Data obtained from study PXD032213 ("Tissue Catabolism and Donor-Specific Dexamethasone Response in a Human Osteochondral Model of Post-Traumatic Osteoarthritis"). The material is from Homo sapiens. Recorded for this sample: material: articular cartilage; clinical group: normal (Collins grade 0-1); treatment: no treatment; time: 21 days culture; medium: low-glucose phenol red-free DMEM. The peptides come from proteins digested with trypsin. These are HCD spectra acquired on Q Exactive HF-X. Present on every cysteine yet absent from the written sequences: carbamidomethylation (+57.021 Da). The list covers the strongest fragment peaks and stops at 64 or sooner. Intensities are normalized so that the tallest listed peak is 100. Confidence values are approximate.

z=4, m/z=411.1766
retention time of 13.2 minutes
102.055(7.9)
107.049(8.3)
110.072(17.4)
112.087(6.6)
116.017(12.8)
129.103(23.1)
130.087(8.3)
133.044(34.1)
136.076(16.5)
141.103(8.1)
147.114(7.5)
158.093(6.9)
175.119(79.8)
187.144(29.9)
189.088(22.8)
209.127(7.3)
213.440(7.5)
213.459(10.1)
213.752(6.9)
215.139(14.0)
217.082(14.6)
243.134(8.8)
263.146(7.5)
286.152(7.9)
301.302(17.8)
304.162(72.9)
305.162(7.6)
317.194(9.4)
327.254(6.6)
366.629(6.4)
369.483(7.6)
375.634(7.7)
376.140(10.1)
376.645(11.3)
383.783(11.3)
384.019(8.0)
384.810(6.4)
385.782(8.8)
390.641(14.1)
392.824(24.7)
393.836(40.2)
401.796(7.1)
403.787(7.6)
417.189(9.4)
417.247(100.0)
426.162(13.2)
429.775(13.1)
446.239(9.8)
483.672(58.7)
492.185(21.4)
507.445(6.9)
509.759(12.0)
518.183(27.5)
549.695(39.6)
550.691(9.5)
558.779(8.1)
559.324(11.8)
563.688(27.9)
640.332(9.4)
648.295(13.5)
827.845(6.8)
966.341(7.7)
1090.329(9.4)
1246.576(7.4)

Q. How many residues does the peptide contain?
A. Peptide length = 13 residues.

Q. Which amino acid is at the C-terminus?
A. That is arginine (R).

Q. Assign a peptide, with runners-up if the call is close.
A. {"SECHEHADCVLER": "very high, 99%"}

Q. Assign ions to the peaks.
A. 417.247 (y3) | 175.119 (y1) | 304.162 (y2) | 483.672 (b8(2+)) | 133.044 (imm C(cam)) | 563.688 (b9(2+)) | 189.088 (a2) | 110.072 (imm H) | 217.082 (b2) | 390.641 (b6(2+)) | 215.139 (int(LE-CO)) | 426.162 (b7(2+)) | 243.134 (int(LE)) | 286.152 (y2-H2O) | 102.055 (imm E) | 966.341 (b8) | 209.127 (y3(2+)) | 158.093 (y1-NH3) | 112.087 (imm R-NH3)

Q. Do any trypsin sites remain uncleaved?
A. Missed cleavages: none.

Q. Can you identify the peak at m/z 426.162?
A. m/z 426.162 is identified as b7(2+), representing the first 7 residues (SECHEHA), charge 2+.

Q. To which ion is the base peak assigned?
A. At m/z 417.247 the ion is y3, which denotes the last 3 residues (LER), charge 1+.